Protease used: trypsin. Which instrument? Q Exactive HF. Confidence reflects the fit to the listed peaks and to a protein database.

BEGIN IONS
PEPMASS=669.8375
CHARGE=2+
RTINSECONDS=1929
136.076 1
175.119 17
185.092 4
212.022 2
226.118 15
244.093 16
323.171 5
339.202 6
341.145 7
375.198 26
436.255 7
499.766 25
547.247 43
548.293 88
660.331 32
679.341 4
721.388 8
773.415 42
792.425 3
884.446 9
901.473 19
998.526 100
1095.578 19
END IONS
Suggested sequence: AGDPPQLIGN[Deamidated]AER
ID confidence: 98%
Chemical formula: C56H91N17O21; Calculated mass: 1337.6575 Da; Intensity explained: 97%
Annotated peaks: y1 +R 175.12, y3 +AE 375.20, y5 +GN[Deamidated] 547.25, y6 +I 660.33, y7 +L 773.42, y8 +Q 901.47, y9 +P 998.53, y9++ 499.77, y10 +P 1095.58, y10++ 548.29, b3 +AGD 244.09, b4 +P 341.15, b7 +PQL 679.34, b8 +I 792.43, y8-NH3 884.45, PQ internal 226.12, PPQ internal 323.17, PQL internal 339.20, PPQL internal 436.26